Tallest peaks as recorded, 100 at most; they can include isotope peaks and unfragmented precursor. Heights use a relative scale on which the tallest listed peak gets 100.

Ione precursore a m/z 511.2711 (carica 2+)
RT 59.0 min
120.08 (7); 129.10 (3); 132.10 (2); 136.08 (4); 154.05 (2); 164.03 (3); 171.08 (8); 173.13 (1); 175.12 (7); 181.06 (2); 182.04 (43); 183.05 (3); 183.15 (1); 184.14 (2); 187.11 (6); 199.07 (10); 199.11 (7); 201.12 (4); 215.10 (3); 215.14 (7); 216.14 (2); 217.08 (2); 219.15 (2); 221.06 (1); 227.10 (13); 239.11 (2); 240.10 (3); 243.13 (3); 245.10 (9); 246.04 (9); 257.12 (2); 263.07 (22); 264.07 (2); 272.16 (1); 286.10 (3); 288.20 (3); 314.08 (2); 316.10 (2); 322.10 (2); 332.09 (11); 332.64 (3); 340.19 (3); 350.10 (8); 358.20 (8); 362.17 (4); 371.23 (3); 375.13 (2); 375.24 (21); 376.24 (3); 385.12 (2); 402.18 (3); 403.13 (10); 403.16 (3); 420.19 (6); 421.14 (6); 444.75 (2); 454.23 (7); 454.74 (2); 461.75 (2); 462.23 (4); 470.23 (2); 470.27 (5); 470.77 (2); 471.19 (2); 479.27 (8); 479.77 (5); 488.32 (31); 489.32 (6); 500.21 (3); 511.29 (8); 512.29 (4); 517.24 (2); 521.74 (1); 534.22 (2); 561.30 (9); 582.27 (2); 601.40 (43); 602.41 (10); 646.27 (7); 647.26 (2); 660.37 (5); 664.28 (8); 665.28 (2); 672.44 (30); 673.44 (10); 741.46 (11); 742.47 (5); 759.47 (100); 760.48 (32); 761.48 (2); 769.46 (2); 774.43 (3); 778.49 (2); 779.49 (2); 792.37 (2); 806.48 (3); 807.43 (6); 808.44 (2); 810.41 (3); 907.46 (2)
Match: DM[+15.9949]SALISLR, probability 0.99
PTMs: oxidation on M2 | Elemental formula: C42H76N12O15S | Calculated monoisotopic mass: 1020.5274 Da | Mass error: +0.3 ppm | Explained intensity: 59% | Backbone bonds with an ion: 7 of 8 | Protein: S-adenosylhomocysteine hydrolase-like protein 1 (AHCYL1, O43865) | Residues: 126-134 | Protein's organism: Homo sapiens | Order taken from the database: D1-M2
Ions assigned:
175.12,y1
288.20,y2
375.24,y3
488.32,y4
601.40,y5
672.44,y6
759.47,y7
263.07,b2
350.10,b3
421.14,b4
534.22,b5
741.46,y7-H2O
371.23,y7-H2O++
444.75,y8-H2O++
199.07,b2-CH4SO
286.10,b3-CH4SO
332.09,b3-H2O
403.13,b4-H2O
322.10,a3
479.27,p-CH4SO++
173.13,int(IS-CO)
201.12,int(IS)
272.16,int(SAL)
264.07,b2 isotope
376.24,y3 isotope
479.77,p-CH4SO++ isotope
489.32,y4 isotope
602.41,y5 isotope
673.44,y6 isotope
742.47,y7-H2O isotope
760.48,y7 isotope
761.48,y7 2nd isotope
Likely also present: QQYPM[+15.9949]PEL/2 at m/z 511.24, with y1 132.10, b2 257.12, y3 358.20, b3 420.19, b4 517.24, b5 664.28

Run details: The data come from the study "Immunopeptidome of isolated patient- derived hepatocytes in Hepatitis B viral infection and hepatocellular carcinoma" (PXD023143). The sample was obtained from Homo sapiens. Conditions of this sample: extract: HLA-I bound peptides (immunoprecipitation). The analysis was done without digesting the sample with a protease. Instrument: Orbitrap Fusion Lumos; fragmentation: HCD.